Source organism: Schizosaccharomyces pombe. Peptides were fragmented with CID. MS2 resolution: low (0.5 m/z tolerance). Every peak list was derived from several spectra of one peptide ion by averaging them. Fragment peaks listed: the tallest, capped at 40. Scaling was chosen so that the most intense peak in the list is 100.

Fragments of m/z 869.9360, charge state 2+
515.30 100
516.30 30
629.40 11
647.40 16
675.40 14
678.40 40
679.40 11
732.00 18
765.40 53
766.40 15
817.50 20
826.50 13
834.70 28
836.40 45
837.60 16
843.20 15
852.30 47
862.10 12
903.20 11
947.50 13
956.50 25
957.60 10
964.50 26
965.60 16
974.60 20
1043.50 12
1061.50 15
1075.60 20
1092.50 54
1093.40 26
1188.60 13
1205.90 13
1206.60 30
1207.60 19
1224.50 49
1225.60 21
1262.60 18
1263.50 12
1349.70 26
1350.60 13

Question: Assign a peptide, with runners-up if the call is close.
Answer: {"EFISGIQQASYPEAAK": "confident, 99%"}

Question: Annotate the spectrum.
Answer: 515.30 = y(5); 629.40 = b(6)-H2O; 647.40 = b(6); 675.40 = y(13)(2+); 678.40 = y(6); 679.40 = y(6)+i; 732.00 = y(14)(2+); 765.40 = y(7); 766.40 = y(7)+i; 836.40 = y(8); 837.60 = y(8)+i; 947.50 = y(9)-NH3; 956.50 = b(9)-H2O; 957.60 = b(9)-H2O+i; 964.50 = y(9); 965.60 = y(9)+i; 974.60 = b(9); 1043.50 = b(10)-H2O; 1061.50 = b(10); 1092.50 = y(10); 1093.40 = y(10)+i; 1188.60 = y(11)-NH3; 1206.60 = b(11)-H2O; 1224.50 = b(11); 1225.60 = b(11)+i; 1262.60 = y(12); 1263.50 = y(12)+i; 1349.70 = y(13); 1350.60 = y(13)+i

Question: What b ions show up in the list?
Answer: b6, b9, b10 and b11.

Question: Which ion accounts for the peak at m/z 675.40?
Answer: What appears at m/z 675.40 is y(13)(2+), namely the last 13 residues (SGIQQASYPEAAK), charge 2+.

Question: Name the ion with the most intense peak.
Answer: m/z 515.30 represents y(5), namely the last 5 residues (PEAAK), charge 1+.